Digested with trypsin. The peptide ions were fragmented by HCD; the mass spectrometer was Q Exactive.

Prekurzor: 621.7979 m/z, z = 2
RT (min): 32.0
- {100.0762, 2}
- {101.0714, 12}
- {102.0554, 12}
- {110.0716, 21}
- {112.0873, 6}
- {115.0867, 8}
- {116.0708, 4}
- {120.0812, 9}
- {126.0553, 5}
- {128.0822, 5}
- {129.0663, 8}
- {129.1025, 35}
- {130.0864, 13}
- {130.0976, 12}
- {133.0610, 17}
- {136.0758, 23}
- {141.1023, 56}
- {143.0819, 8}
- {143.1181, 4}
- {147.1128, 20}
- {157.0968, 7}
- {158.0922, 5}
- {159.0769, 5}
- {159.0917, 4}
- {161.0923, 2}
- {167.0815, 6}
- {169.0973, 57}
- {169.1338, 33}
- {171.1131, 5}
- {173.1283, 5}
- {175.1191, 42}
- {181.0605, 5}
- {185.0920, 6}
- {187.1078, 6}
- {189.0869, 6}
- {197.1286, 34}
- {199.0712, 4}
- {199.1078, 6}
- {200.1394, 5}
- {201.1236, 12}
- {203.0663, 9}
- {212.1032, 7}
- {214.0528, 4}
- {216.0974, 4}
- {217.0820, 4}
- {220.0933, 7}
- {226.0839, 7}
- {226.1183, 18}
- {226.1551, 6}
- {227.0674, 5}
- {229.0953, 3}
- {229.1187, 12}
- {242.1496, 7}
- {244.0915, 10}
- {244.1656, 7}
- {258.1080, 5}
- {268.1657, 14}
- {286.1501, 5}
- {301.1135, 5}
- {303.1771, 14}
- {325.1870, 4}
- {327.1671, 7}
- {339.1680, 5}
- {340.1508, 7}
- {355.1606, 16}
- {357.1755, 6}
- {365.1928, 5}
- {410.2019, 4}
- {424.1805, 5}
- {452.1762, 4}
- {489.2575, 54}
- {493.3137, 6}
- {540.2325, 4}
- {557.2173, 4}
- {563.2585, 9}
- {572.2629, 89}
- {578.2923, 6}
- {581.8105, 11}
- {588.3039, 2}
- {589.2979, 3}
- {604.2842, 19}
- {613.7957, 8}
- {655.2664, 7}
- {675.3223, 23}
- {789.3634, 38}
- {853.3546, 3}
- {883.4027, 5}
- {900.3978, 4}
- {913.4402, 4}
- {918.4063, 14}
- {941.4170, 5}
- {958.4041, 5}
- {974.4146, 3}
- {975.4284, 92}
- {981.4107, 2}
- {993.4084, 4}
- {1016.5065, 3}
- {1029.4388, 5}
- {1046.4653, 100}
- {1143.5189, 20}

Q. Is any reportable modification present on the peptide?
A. No.

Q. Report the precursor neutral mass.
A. Mass (neutral) 1241.581 Da, computed as (m/z − 1.00728) × 2.

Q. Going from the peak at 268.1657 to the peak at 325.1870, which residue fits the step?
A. Gap 57.0213: glycine (G), residue mass 57.0215.

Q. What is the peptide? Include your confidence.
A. VPAGENADWQR
Probability: 0.99
Alternatives: none

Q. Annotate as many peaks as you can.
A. 1046.4653 = y9, 975.4284 = y8, 572.2629 = y10^2+, 169.0973 = int(PA), 141.1023 = int(PA-CO), 489.2575 = y3, 175.1191 = y1, 789.3634 = y6, 197.1286 = b2, 169.1338 = a2, 675.3223 = y5, 1143.5189 = y10, 604.2842 = y4, 226.1183 = int(PAG), 355.1606 = int(PAGE), 918.4063 = y7, 303.1771 = y2, 268.1657 = b3, 102.0554 = imm. E, 101.0714 = imm. Q, 244.0915 = int(EN), 563.2585 = y10-H2O^2+, 129.0663 = int(AG), 226.0839 = int(EN-H2O), 112.0873 = imm. R-NH3, 1029.4388 = y9-NH3, 301.1135 = int(GEN), 258.1080 = int(AGE), 158.0922 = y1-NH3, 286.1501 = y2-NH3, 958.4041 = y8-NH3, 900.3978 = y7-H2O, 216.0974 = int(EN-CO), 159.0917 = imm. W, 325.1870 = b4

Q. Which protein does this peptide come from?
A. Protein piwi (piwi, Q9VKM1), residues 450 to 460.

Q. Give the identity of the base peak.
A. m/z 1046.4653 represents y9, namely the last 9 residues (AGENADWQR), charge 1+.